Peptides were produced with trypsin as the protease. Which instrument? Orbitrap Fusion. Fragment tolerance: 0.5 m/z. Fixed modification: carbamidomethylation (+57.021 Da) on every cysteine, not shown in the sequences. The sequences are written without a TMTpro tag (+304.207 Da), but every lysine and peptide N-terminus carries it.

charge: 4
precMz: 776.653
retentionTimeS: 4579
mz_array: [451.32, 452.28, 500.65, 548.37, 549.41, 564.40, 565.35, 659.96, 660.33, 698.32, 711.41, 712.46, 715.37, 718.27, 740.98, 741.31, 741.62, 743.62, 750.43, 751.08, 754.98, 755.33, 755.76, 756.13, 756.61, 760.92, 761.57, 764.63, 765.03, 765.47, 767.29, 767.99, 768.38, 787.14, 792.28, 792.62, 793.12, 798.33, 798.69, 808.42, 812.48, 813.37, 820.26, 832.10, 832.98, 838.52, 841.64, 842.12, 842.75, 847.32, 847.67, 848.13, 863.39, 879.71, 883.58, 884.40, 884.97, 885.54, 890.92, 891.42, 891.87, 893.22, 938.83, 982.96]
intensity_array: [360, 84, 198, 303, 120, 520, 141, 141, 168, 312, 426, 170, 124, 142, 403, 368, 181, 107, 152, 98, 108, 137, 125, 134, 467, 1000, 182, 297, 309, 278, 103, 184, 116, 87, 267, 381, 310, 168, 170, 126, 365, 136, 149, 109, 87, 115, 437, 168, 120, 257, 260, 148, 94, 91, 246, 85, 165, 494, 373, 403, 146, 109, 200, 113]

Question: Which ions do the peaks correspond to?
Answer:
451.32 → y_1 +K
564.40 → y_2 +L
711.41 → y_3 +F
812.48 → y_4 +T
883.58 → y_5 +A
885.54 → b_5
863.39 → b_12^2
698.32 → b_15^3 +HDN
741.31 → b_16^3 +E
765.03 → b_17^3 +A
452.28 → y_1+i
565.35 → y_2+i
712.46 → y_3+i
813.37 → y_4+i
884.40 → y_5+i

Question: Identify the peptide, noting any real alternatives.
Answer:
* VRPEVDVM[Oxidation]CTAFHDNEATFLK: 99%